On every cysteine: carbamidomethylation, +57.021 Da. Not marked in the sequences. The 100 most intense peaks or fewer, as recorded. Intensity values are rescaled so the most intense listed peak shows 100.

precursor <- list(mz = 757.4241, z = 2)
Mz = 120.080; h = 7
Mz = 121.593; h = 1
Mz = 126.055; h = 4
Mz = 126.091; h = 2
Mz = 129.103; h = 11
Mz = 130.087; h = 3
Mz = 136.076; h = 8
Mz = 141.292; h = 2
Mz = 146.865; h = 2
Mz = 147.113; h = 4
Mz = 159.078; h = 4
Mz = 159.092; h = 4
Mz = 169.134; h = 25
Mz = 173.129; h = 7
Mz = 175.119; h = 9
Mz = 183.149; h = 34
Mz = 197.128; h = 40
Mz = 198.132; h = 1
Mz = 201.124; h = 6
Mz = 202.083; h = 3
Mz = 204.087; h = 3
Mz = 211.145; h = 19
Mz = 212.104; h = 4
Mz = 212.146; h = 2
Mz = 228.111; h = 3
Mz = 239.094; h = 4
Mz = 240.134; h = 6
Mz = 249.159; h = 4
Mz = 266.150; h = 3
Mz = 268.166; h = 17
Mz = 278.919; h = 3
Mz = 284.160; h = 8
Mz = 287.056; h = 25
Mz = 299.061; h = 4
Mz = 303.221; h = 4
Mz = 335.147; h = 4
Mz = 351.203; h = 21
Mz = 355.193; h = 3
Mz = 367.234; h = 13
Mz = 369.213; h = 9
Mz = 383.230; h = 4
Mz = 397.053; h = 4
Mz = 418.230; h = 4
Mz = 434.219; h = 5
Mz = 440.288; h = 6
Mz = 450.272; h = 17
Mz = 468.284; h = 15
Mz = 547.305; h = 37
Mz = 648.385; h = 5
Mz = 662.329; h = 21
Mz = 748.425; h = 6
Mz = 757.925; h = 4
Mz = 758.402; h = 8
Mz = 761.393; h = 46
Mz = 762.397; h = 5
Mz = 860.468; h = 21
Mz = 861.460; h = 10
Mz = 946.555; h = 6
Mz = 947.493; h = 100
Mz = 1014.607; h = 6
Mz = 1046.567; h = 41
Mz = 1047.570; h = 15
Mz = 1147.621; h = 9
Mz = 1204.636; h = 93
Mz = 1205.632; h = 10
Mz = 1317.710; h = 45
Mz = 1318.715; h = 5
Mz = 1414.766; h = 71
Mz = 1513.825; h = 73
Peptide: VPIGTVSVVDLVCR
Est. probability: 99%
PTMs: only the fixed ones | Theoretical neutral mass: 1512.8334 Da | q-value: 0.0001 | Taxon: Plasmodium falciparum | Observed mass: 1512.834 Da | Order taken from the database: none
Interpreted peaks: 159.078 internal-GT, 169.134 a2, 173.129 internal-TV-CO, 175.119 y1, 183.149 internal-PI-CO, 197.128 b2, 198.132 b2 isotope, 201.124 internal-TV, 211.145 internal-PI, 212.146 internal-PI isotope, 268.166 internal-PIG, 335.147 y2, 367.234 b4, 369.213 internal-PIGT, 434.219 y3, 440.288 a5, 450.272 b5-H2O, 468.284 b5, 547.305 y4, 662.329 y5, 748.425 precursor-H2O++, 761.393 y6, 762.397 y6 isotope, 860.468 y7, 947.493 y8, 1046.567 y9, 1047.570 y9 isotope, 1147.621 y10, 1204.636 y11, 1205.632 y11 isotope, 1317.710 y12, 1318.715 y12 isotope, 1414.766 y13

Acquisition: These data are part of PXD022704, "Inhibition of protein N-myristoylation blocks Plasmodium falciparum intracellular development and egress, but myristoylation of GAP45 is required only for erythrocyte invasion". Sample origin: Plasmodium falciparum 3D7. The protein sample was treated with trypsin for digestion. Acquired on Q Exactive.